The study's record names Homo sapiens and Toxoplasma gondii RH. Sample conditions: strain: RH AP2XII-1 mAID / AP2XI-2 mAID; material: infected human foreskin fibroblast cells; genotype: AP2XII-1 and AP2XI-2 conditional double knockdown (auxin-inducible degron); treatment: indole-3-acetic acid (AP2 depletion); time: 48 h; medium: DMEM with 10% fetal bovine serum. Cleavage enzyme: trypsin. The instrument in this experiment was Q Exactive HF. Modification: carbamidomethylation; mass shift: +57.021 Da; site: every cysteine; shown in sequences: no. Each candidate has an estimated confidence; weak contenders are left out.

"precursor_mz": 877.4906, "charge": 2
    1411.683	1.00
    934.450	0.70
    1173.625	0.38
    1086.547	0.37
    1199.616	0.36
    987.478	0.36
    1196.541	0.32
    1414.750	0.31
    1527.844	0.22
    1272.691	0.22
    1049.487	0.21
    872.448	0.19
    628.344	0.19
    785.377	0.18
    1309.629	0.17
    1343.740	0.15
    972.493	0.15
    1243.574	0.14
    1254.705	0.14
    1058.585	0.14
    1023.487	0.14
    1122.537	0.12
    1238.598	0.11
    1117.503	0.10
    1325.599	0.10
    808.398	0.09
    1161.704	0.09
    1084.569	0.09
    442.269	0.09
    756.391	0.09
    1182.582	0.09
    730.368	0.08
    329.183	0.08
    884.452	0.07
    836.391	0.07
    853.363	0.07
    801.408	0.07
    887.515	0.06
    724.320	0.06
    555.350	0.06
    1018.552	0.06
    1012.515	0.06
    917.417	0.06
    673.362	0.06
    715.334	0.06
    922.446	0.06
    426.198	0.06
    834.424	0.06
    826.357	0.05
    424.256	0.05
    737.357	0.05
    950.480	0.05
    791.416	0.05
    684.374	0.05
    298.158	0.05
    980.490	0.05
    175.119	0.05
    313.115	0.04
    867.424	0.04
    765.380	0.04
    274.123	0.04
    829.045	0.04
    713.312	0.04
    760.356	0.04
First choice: ILSQLLVDAAGNSVEPK
Confidence in the match: almost certain, 99%
Also possible: -
Modified residues: none
Monoisotopic mass: 1752.9622 Da
Precursor error: +2.6 ppm
Matched intensity: 21%
Source protein: Uncharacterized protein (BN1205_029380, A0A125YTE8)
Position in protein: 552-568
Precursor neutral mass: 1752.967 Da
Explained peaks:
    1411.683	1.00 [?]
    934.450	0.70 [?]
    1173.625	0.38 [?]
    1086.547	0.37 [y11]
    1199.616	0.36 [y12]
    987.478	0.36 [y10]
    1196.541	0.32 [?]
    1414.750	0.31 [?]
    1527.844	0.22 [?]
    1272.691	0.22 [?]
    1049.487	0.21 [?]
    872.448	0.19 [y9]
    628.344	0.19 [?]
    785.377	0.18 [?]
    1309.629	0.17 [?]
    1343.740	0.15 [?]
    972.493	0.15 [?]
    1243.574	0.14 [?]
    1254.705	0.14 [?]
    1058.585	0.14 [?]
    1023.487	0.14 [?]
    1122.537	0.12 [?]
    1238.598	0.11 [?]
    1117.503	0.10 [?]
    1325.599	0.10 [?]
    808.398	0.09 [?]
    1161.704	0.09 [?]
    1084.569	0.09 [?]
    442.269	0.09 [b4]
    756.391	0.09 [?]
    1182.582	0.09 [y12-NH3]
    730.368	0.08 [y7]
    329.183	0.08 [internal LSQ]
    884.452	0.07 [?]
    836.391	0.07 [?]
    853.363	0.07 [?]
    801.408	0.07 [y8]
    887.515	0.06 [?]
    724.320	0.06 [?]
    555.350	0.06 [b5]
    1018.552	0.06 [?]
    1012.515	0.06 [?]
    917.417	0.06 [?]
    673.362	0.06 [y6]
    715.334	0.06 [?]
    922.446	0.06 [?]
    426.198	0.06 [?]
    834.424	0.06 [?]
    826.357	0.05 [?]
    424.256	0.05 [b4-H2O]
    737.357	0.05 [?]
    950.480	0.05 [?]
    791.416	0.05 [?]
    684.374	0.05 [?]
    298.158	0.05 [?]
    980.490	0.05 [?]
    175.119	0.05 [?]
    313.115	0.04 [?]
    867.424	0.04 [?]
    765.380	0.04 [?]
    274.123	0.04 [?]
    829.045	0.04 [?]
    713.312	0.04 [?]
    760.356	0.04 [?]